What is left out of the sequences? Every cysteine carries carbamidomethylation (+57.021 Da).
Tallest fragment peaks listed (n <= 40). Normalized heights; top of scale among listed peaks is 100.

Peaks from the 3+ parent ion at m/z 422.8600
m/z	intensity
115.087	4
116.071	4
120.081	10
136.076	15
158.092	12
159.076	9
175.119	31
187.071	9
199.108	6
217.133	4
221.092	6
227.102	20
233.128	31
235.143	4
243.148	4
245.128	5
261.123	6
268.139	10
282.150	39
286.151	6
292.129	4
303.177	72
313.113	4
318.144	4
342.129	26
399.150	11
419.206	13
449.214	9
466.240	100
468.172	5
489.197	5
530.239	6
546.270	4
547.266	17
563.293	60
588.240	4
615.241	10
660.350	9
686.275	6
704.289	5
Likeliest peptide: FPEDGSAPYGAR 90%
Modified residues: none
Molecular formula: C56H79N15O19
Calculated mass: 1265.5677 Da
Error: -7.5 ppm
Share of listed intensity explained: 85%
Bond coverage: 6 of 11
Protein match: Fructose-1,6-bisphosphatase isozyme 2 (FBP2, O00757)
Protein positions: 233-244
Organism: Homo sapiens
Observed mass: 1265.558 Da
Matched peaks:
| m/z | ion |
|---|---|
| 120.081 | F immonium |
| 136.076 | Y immonium |
| 158.092 | y(1)-NH3 |
| 159.076 | internal SA |
| 175.119 | y(1) |
| 199.108 | internal PE-CO |
| 217.133 | a(2) |
| 221.092 | internal YG |
| 227.102 | internal PE |
| 233.128 | internal PY-CO |
| 245.128 | b(2) |
| 261.123 | internal PY |
| 282.150 | y(5)(2+) |
| 286.151 | y(3)-NH3 |
| 292.129 | internal YGA |
| 303.177 | y(3) |
| 318.144 | internal PYG |
| 342.129 | internal PED |
| 399.150 | internal PEDG |
| 449.214 | y(4)-NH3 |
| 466.240 | y(4) |
| 489.197 | b(4) |
| 546.270 | y(5)-NH3 |
| 563.293 | y(5) |
| 615.241 | b(6)-H2O |
| 686.275 | b(7)-H2O |
| 704.289 | b(7) |

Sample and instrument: Sample species: Homo sapiens. Protease used: trypsin. The method of fragmentation was HCD.